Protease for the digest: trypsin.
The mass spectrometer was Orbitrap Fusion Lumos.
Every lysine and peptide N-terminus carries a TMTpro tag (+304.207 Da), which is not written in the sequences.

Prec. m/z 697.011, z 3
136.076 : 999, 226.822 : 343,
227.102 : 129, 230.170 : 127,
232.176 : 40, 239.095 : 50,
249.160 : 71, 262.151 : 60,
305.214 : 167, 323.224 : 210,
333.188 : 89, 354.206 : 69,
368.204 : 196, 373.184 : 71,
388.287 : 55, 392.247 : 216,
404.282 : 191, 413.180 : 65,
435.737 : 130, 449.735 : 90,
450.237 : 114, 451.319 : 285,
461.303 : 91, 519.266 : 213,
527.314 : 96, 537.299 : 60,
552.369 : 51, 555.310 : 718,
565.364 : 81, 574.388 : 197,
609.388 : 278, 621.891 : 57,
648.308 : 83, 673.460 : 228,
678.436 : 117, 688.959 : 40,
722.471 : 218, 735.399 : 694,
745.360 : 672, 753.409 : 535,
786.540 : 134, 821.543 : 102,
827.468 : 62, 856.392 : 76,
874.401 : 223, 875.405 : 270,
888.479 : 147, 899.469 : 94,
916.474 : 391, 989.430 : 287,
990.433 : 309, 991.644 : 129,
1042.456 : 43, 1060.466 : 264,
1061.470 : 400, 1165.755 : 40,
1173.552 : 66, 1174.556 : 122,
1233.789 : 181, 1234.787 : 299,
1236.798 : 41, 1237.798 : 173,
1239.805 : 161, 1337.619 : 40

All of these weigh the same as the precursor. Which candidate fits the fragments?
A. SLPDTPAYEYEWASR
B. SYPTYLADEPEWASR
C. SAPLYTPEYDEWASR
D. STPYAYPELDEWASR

SYPTYLADEPEWASR, option B. The b and y ion matches total 5 for A, 14 for B, 5 for C and 6 for D.

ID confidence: high, 99%
Interpreted peaks: y(2) = 262.151, y(3) = 333.188, y(4) = 519.266, y(5) = 648.308, y(6) = 745.360, y(6) 2+ = 373.184, y(7) = 874.401, y(8) = 989.430, y(9) = 1060.466, y(10) = 1173.552, b(1) = 392.247, b(2) = 555.310, b(4) = 753.409, b(5) = 916.474, y(7)-H2O = 856.392, y(9)-H2O = 1042.456, b(2)-H2O = 537.299, b(4)-H2O = 735.399, a(2) = 527.314, a(5) = 888.479, int(EP) = 227.102, int(PEW) = 413.180, Y immonium = 136.076, tag ion = 305.214, y(8) 13C = 990.433
Likely also present: VGLVIGTK, charge 2, m/z 697.96; its peaks: y(1) = 451.319, b(2) = 461.303, y(2) = 552.369, b(3) = 574.388, y(3) = 609.388, b(4) = 673.460, y(4) = 722.471, b(5) = 786.540, y(5) = 821.543, y(7) = 991.644